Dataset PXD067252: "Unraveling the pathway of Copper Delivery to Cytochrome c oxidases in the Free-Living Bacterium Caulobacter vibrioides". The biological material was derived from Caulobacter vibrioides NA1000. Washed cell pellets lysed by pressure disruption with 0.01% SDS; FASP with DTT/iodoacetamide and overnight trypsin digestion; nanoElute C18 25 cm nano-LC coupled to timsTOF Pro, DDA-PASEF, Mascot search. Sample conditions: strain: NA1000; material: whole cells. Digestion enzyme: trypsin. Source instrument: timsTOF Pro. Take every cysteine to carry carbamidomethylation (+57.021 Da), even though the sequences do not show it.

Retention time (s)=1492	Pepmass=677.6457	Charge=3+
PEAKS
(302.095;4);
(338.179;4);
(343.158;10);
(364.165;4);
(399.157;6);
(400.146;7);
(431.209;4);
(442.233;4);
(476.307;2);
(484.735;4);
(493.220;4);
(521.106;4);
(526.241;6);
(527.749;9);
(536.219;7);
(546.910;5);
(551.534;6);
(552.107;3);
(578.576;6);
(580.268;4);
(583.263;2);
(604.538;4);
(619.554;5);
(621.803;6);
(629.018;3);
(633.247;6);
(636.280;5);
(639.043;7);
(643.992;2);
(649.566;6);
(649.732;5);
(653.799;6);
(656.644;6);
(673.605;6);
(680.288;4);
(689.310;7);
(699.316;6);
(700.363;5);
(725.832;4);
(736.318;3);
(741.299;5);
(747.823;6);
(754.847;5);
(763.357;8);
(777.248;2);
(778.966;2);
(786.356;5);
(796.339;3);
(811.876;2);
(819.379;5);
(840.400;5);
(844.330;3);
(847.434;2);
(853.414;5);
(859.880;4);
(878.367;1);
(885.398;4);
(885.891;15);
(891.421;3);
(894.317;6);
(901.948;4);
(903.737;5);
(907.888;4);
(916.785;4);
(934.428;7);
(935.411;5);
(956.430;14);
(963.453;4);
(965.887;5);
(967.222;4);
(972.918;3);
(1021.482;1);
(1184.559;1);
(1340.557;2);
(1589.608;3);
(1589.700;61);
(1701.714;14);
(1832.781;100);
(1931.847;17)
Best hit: VVDQPDADHVTLTM[Oxidation]ECGK
How sure: 0.90
Not ruled out: none in contention
PTMs: oxidation on M14
Molecular formula: C83H135N23O32S2
Precursor error: +3.3 ppm
Intensity explained: 41%
Protein match: tRNA pseudouridine synthase B (truB, P58063)
Measured neutral mass: 2029.915 Da
Order not shown by the fragments: D3-Q4, P5-D6, D8-H9, V10-L12, T13-E15, C16-K18
Ion assignments:
- 364.165: y3
- 442.233: b4
- 527.749: y9²⁺
- 580.268: b11-H2O²⁺
- 653.799: y11²⁺
- 689.310: y12²⁺
- 741.299: y6
- 786.356: y14-H2O²⁺
- 891.421: y8-CH4SO
- 907.888: y16-H2O²⁺
- 1589.700: y14
- 1832.781: y16
- 1931.847: y17